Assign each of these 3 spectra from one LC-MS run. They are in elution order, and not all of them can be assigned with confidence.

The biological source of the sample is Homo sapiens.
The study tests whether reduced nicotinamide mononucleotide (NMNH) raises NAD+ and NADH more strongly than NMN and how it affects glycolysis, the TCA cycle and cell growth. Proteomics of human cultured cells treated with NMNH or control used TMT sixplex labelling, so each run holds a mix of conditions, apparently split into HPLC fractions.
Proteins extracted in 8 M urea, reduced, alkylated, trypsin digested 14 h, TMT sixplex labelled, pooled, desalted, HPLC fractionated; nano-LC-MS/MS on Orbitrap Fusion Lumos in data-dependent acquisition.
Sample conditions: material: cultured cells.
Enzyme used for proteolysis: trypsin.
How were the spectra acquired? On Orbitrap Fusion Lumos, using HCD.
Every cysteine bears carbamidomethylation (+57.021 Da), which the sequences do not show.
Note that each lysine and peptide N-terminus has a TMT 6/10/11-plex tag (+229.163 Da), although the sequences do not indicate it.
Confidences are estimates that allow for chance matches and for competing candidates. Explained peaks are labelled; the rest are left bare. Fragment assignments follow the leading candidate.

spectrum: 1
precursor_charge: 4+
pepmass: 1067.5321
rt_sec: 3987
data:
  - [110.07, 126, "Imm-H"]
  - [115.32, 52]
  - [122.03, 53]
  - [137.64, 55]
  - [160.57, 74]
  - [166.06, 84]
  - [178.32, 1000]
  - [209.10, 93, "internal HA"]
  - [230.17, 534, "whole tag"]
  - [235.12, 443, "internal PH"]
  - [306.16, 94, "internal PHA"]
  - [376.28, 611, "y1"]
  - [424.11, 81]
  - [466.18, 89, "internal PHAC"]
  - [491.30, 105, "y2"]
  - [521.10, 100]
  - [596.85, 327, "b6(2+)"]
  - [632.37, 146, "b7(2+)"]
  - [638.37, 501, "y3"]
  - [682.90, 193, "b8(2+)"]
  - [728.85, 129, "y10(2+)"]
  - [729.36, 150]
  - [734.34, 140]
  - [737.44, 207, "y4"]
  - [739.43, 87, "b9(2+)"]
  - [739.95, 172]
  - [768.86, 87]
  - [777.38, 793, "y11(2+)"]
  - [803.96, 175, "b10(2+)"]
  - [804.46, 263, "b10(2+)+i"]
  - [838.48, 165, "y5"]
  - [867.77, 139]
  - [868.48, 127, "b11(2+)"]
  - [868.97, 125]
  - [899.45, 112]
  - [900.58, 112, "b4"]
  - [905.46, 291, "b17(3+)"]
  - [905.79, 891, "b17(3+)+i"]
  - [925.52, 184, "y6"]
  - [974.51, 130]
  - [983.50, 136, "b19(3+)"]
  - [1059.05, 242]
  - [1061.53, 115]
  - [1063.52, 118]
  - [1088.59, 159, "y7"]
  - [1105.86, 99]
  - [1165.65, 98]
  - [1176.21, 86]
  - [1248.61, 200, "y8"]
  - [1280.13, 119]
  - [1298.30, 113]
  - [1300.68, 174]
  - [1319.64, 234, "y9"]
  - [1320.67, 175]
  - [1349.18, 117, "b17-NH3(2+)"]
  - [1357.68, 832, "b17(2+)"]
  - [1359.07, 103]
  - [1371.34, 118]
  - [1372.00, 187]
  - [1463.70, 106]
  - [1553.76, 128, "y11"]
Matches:
1. LAKEYEATLEECCAKDDPHACYSTVFDK (confidence 99%)
Theoretical neutral mass: 4266.1095 Da
Measured neutral mass: 4266.099 Da

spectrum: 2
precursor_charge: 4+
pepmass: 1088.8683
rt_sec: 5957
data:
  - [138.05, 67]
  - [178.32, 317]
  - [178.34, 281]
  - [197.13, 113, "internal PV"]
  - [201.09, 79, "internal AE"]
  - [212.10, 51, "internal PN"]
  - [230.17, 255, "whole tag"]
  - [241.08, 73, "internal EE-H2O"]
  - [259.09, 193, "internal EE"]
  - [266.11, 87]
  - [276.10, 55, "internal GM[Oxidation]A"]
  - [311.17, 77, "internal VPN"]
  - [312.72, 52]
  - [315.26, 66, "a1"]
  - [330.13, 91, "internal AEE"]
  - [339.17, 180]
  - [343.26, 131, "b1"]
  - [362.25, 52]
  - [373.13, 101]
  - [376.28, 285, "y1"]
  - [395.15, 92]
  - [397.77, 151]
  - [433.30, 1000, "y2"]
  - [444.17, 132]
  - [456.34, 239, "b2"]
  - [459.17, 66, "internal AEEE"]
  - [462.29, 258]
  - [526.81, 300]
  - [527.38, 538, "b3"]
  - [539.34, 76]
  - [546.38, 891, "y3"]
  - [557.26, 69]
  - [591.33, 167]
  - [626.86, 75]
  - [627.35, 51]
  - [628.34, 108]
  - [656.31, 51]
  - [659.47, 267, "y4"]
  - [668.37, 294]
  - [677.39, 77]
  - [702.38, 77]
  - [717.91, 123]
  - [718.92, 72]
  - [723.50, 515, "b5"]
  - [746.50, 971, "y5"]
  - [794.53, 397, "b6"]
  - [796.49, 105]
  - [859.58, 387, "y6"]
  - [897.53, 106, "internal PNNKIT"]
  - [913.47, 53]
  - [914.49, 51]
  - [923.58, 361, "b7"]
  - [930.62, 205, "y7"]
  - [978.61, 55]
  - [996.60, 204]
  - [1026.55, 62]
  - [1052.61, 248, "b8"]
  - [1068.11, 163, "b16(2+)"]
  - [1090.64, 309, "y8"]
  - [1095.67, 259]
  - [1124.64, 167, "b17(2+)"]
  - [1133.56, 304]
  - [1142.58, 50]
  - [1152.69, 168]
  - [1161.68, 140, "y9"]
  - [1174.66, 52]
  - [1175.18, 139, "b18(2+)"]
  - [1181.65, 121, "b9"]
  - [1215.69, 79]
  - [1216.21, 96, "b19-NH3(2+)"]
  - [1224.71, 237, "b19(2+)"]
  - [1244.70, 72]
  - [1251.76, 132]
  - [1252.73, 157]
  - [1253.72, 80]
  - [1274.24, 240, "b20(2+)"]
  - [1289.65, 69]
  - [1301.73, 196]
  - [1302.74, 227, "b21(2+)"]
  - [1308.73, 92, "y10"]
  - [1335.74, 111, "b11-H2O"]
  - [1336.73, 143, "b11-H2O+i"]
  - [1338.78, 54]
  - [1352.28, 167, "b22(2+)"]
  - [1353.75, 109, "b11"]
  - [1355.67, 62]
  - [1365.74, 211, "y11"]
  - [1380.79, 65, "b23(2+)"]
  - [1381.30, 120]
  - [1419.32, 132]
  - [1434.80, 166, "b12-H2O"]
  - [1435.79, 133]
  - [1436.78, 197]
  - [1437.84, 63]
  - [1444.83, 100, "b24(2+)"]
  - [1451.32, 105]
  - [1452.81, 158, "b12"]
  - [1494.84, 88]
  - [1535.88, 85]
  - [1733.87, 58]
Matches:
1. LIAPVAEEEATVPNNKITVVGVGQVGM[Oxidation]ACAISILGK (confidence 99%)
Theoretical neutral mass: 4351.4468 Da
Measured neutral mass: 4351.444 Da

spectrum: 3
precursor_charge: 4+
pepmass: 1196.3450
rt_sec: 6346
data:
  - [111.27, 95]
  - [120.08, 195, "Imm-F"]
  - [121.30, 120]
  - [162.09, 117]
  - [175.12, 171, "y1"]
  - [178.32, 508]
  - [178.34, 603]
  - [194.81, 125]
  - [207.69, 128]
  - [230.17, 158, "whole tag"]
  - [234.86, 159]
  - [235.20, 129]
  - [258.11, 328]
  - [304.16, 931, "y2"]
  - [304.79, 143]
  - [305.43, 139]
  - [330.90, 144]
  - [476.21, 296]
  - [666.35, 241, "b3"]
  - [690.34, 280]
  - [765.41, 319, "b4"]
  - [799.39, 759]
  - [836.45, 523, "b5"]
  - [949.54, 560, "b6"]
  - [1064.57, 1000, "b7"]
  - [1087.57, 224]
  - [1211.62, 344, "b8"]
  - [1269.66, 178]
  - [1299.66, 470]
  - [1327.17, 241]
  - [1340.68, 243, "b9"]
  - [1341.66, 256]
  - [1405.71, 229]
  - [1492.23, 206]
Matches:
1. LCYVALDFENEM[Oxidation]ATAASSSSLEKSYELPDGQVITIGNER (confidence 60%)
Measured neutral mass: 4781.351 Da